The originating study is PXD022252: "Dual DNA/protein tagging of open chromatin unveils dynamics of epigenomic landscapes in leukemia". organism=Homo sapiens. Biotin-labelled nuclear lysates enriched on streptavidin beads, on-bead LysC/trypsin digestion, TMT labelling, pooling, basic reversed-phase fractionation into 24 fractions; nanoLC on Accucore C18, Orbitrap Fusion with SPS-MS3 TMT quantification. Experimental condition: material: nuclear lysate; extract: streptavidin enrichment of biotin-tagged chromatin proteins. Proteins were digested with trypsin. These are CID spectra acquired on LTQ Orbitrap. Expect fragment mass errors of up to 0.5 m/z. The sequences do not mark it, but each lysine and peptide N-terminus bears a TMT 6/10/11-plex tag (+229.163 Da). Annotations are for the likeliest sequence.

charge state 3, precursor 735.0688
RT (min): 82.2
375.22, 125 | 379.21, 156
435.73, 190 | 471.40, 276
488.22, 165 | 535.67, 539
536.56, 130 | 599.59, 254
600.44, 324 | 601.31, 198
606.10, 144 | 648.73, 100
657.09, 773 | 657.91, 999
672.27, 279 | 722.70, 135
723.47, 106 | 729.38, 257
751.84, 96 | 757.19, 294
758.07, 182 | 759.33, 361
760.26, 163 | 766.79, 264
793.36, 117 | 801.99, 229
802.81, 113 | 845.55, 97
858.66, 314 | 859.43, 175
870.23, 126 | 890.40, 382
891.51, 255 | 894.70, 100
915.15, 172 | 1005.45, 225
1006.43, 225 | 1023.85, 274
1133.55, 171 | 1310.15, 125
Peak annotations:
375.22 → y3
488.22 → y4
601.31 → y5
672.27 → y6
759.33 → y7
890.40 → y8
1005.45 → y9
1133.55 → y10
379.21 → b4++
435.73 → b5++
471.40 → b6++
535.67 → b7++
657.09 → b9++
722.70 → b10++
766.79 → b11++
801.99 → b12++
858.66 → b13++
915.15 → b14++
648.73 → b9-NH3++ or b9-H2O++
1006.43 → b16-NH3++ or b16-H2O++
760.26 → y7 isotope
891.51 → y8 isotope
Call: REIEIAEQDMSALISLR 0.99
Calculated monoisotopic mass: 2202.1881 Da
Error: -1.6 ppm
Matched intensity: 59%
Cleavages seen: 11 of 16
Source protein: S-adenosylhomocysteine hydrolase-like protein 1 (AHCYL1, O43865)
Order not shown by the fragments: R1-E4, S15-R17